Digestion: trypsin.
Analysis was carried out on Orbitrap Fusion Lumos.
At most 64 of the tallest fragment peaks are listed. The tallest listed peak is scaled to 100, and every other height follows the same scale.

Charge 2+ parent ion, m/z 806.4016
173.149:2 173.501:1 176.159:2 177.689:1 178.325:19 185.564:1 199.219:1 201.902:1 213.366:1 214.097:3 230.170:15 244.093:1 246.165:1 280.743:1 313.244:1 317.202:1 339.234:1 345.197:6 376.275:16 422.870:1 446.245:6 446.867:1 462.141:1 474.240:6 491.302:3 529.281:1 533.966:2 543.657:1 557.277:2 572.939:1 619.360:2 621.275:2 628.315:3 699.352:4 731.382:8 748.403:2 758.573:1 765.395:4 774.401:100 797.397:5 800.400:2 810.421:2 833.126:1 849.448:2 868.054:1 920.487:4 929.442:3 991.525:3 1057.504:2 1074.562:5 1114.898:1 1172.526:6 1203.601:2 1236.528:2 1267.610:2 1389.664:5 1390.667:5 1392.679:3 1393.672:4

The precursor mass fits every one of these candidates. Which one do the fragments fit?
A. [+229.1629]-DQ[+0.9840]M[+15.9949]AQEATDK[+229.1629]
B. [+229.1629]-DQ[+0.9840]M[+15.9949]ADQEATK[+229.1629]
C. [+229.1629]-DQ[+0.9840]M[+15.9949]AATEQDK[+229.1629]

C; [+229.1629]-DQ[+0.9840]M[+15.9949]AATEQDK[+229.1629].

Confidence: confident, 99%
Peaks accounted for:
whole tag: 230.170
a1: 317.202
b1: 345.197
y1: 376.275
a2: 446.245
b2: 474.240
y2: 491.302
b3-CH4SO: 557.277
y3: 619.360
b3: 621.275
b4-CH4SO: 628.315
b5-CH4SO: 699.352
y4-NH3: 731.382
y4: 748.403
prec-CH4SO++: 774.401
prec-H2O++: 797.397
b6-CH4SO: 800.400
y5: 849.448
y6: 920.487
b7-CH4SO: 929.442
y7: 991.525
b8-CH4SO: 1057.504
y8-CH4SO: 1074.562
b9-CH4SO: 1172.526
y9-CH4SO: 1203.601
b9: 1236.528
y9: 1267.610